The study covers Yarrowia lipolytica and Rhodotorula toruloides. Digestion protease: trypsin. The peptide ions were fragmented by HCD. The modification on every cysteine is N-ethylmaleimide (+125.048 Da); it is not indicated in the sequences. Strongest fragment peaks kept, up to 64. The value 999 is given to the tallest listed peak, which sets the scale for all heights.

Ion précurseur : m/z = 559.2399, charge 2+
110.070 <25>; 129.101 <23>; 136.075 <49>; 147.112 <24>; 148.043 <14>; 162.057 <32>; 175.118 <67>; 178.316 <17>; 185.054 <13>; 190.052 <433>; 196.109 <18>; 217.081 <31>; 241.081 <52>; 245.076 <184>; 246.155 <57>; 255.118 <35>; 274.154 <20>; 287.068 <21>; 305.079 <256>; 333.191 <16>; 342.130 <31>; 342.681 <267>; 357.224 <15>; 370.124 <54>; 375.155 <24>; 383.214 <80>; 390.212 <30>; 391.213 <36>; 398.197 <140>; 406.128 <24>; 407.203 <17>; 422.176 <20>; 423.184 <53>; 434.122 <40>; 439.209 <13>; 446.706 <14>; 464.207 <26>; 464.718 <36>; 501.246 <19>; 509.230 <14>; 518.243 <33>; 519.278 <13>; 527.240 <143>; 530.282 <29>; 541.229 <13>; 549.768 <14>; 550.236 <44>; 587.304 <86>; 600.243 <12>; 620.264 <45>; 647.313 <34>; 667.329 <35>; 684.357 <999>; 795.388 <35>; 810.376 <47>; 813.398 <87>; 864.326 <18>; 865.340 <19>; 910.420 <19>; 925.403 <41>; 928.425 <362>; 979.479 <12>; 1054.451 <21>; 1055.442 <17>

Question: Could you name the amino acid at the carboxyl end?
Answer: Residue: arginine (R).

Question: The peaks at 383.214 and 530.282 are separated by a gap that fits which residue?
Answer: The residue mass of phenylalanine (F) is 147.068, which matches the gap of 147.068.

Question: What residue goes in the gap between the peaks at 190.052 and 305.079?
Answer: The step is 115.027; aspartate (D) has residue mass 115.027 and matches it.

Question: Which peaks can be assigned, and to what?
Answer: 175.118 y1 | 246.155 y2 | 383.214 y3 | 530.282 y4 | 587.304 y5 | 684.357 y6 | 342.681 y6^2 | 813.398 y7 | 407.203 y7^2 | 928.425 y8 | 464.718 y8^2 | 190.052 b1 | 305.079 b2 | 434.122 b3 | 667.329 y6-17 | 795.388 y7-18 | 398.197 y7-18^2 | 910.420 y8-18 | 241.081 b2-64 | 287.068 b2-18 | 370.124 b3-64 | 162.057 a1 | 406.128 a3 | 527.240 p-64^2 | 550.236 p-18^2 | 217.081 DE-28 internal | 245.076 DE internal | 342.130 DEP internal | 439.209 PGFH internal | 110.070 imm(H)

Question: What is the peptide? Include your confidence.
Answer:
#1 (ac)-M(ox)DEPGFHAR: near certain

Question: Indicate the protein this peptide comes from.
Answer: RHTO0S07e07294g1_1 (RHTO0S_07e07294g, A0A061B822, Rhodotorula toruloides), residues 1 to 9; number of other genes with the same peptide: 2.

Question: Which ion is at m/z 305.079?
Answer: m/z 305.079: b2, the first 2 residues (MD), charge 1+.

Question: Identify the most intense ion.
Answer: The signal at m/z 684.357 corresponds to y6, namely the last 6 residues (PGFHAR), charge 1+.